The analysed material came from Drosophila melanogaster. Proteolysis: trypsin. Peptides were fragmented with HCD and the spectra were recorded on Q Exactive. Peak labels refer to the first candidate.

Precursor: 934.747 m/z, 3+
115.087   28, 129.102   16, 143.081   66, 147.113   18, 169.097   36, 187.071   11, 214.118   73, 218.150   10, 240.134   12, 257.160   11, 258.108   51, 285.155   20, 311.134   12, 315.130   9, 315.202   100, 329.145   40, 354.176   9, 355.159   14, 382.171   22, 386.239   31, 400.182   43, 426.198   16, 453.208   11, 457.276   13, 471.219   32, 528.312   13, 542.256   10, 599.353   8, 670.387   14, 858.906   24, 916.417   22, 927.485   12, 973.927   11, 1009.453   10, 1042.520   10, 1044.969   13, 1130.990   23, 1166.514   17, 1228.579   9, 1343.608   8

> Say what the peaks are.
* 147.11 = y1 +K
* 218.15 = y2 +A
* 315.20 = y3 +P
* 386.24 = y4 +A
* 457.28 = y5 +A
* 528.31 = y6 +A
* 599.35 = y7 +A
* 670.39 = y8 +A
* 927.49 = y11 +AAD
* 1042.52 = y12 +D
* 1228.58 = y14 +GE
* 1343.61 = y15 +D
* 858.91 = y19 2+
* 916.42 = y20 2+ +N[Deamidated]
* 973.93 = y21 2+ +D
* 1009.45 = y22 2+ +A
* 1044.97 = y23 2+ +A
* 1130.99 = y25 2+ +GD
* 1166.51 = y26 2+ +A
* 143.08 = b2 +AA
* 214.12 = b3 +A
* 285.16 = b4 +A
* 400.18 = b5 +D
* 471.22 = b6 +A
* 542.26 = b7 +A
* 129.10 = y1-H2O
* 382.17 = b5-H2O
* 453.21 = b6-H2O
* 115.09 = a2
* 257.16 = a4
* 169.10 = int(AP)
* 187.07 = int(AD)
* 240.13 = int(AAP)
* 258.11 = int(AAD)
* 315.13 = int(DAAG)
* 329.15 = int(AAAD)

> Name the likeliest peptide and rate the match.
AAAADAAGDAADN[Deamidated]GTSKDGEDAADAAAAAPAK
Confidence: 98%

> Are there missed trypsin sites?
The number of missed sites is 1: after K17.

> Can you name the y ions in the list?
y1, y2, y3, y4, y5, y6, y7, y8, y11, y12, y14, y15, y19, y20, y21, y22, y23, y25 and y26.